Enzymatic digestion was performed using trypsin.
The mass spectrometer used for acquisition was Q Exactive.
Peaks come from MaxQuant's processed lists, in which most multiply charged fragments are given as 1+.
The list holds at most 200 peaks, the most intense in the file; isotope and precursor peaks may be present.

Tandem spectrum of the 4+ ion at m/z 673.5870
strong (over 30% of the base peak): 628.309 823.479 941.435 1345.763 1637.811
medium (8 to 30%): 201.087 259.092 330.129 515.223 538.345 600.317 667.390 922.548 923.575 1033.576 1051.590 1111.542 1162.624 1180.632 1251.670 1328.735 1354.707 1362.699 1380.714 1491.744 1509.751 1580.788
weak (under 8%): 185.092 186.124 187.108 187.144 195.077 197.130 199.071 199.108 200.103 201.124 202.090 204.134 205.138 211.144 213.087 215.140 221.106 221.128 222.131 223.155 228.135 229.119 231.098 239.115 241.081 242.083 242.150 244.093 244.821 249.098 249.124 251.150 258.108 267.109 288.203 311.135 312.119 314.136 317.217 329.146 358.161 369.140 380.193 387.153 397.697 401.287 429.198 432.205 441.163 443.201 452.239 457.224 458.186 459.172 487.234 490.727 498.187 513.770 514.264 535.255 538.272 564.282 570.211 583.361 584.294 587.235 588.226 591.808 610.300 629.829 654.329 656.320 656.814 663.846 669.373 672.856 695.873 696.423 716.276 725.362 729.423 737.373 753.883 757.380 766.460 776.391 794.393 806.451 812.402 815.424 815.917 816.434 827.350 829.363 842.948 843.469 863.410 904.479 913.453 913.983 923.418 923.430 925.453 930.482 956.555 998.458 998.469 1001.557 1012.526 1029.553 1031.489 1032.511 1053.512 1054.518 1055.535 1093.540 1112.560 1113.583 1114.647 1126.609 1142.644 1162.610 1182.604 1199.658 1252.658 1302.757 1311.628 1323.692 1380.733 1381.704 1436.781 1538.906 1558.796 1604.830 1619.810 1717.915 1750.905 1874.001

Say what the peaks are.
{"288.203": "y2 +LR", "401.287": "y3 +L", "538.345": "y4 +H", "667.390": "y5 +E", "766.460": "y6 +V", "823.479": "y7 +G", "922.548": "y8 +V", "1051.590": "y9 +E", "1180.632": "y10 +E", "1251.670": "y11 +A", "1380.714": "y12 +E", "1509.751": "y13 +E", "1580.788": "y14 +A", "1637.811": "y15 +G", "1750.905": "y16 +I", "1032.511": "y19++ +PSE", "249.124": "b2 +TF", "515.223": "b4 +EH", "628.309": "b5 +I", "725.362": "b6 +P", "812.402": "b7 +S", "941.435": "b8 +E", "1054.518": "b9 +I", "1111.542": "b10 +G", "1311.628": "b12 +AE", "656.320": "b12++", "806.451": "y7-NH3", "1033.576": "y9-H2O", "1162.624": "y10-H2O", "1362.699": "y12-H2O", "1491.744": "y13-H2O", "1619.810": "y15-H2O", "610.300": "b5-H2O", "397.697": "b7-H2O++", "923.430": "b8-H2O", "1093.540": "b10-H2O", "221.128": "a2", "487.234": "a4", "600.317": "a5", "185.092": "internal-PS", "201.087": "internal-AE", "201.124": "internal-EV-CO", "211.144": "internal-IP", "223.155": "internal-HI-CO", "229.119": "internal-EV", "231.098": "internal-EE-CO", "239.115": "internal-EH-CO", "241.081": "internal-EE-H2O", "242.150": "internal-IGA", "249.098": "internal-EH-H2O", "251.150": "internal-HI", "258.108": "internal-GAE", "259.092": "internal-EE", "267.109": "internal-EH", "312.119": "internal-AEE-H2O", "314.136": "internal-PSE", "330.129": "internal-AEE", "358.161": "internal-EEV", "380.193": "internal-EHI", "387.153": "internal-GAEE", "429.198": "internal-AEEV", "459.172": "internal-EEAE", "202.090": "internal-AE M+1", "222.131": "a2 M+1", "242.083": "internal-EE-H2O M+1"}

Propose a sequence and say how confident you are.
TFEHIPSEIGAEEAEEVGVEHLLR (99%)

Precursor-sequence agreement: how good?
Calculated m/z: 673.5870; error: 0.0 ppm.

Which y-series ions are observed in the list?
y2, y3, y4, y5, y6, y7, y8, y9, y10, y11, y12, y13, y14, y15, y16 and y19.

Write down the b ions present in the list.
b2, b4, b5, b6, b7, b8, b9, b10 and b12.

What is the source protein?
26S proteasome non-ATPase regulatory subunit 7 (NEMVEDRAFT_v1g161920, A7RRK5), residues 156 to 179.